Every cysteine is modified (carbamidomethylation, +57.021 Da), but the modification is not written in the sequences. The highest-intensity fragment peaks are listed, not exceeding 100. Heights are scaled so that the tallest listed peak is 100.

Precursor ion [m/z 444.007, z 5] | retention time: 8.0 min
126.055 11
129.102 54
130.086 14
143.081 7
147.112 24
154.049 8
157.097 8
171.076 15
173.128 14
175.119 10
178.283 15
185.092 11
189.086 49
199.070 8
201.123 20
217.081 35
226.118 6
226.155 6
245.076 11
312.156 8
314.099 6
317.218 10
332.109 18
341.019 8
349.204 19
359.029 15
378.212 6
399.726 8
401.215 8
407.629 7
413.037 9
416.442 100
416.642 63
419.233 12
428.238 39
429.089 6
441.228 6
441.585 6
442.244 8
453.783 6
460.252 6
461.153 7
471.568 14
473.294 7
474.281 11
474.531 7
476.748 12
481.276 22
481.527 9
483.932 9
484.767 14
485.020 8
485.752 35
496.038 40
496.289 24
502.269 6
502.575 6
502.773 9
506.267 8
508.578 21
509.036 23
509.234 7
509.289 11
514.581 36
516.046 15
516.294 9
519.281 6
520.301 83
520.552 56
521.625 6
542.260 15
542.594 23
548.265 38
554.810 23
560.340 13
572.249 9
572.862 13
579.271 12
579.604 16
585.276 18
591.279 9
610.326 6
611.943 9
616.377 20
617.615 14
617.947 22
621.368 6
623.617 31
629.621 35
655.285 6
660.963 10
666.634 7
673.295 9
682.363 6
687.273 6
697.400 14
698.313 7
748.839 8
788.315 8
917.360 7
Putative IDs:
1. ISEDETERNGDDGTHDKGLK, probability 0.99
PTMs: none; Chemical formula: C88H142N28O39; Theoretical neutral mass: 2214.9989 Da; Share of listed intensity explained: 28%; Backbone bonds with an ion: 13 of 19; Protein's organism: Mus musculus; Precursor neutral mass: 2214.999 Da; Order not shown by the fragments: I1-S2, R8-D11, D16-K17, G18-L19
Matched peaks:
y1-H2O	129.102
y1-NH3	130.086
y1	147.112
a2	173.128
b2	201.123
b3-H2O	312.156
int(SED-H2O)	314.099
y3	317.218
int(SED)	332.109
y6(2+)	349.204
y7(2+)	399.726
y8-H2O(2+)	419.233
y8(2+)	428.238
int(SEDE)	461.153
y13(3+)	471.568
y9-H2O(2+)	476.748
y9(2+)	485.752
y14(3+)	514.581
y15(3+)	548.265
y5	560.340
y16(3+)	591.279
y17(3+)	629.621
y6	697.400

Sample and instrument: Origin (species): Mus musculus. Sample details: material: chromatoid body from testis; genotype: control (Smg6 floxed, Ngn3-Cre negative); extract: DDX4 immunoprecipitation (chromatoid body isolation). Protease: trypsin. Fragmentation was carried out by HCD, with LTQ Orbitrap Elite as the instrument.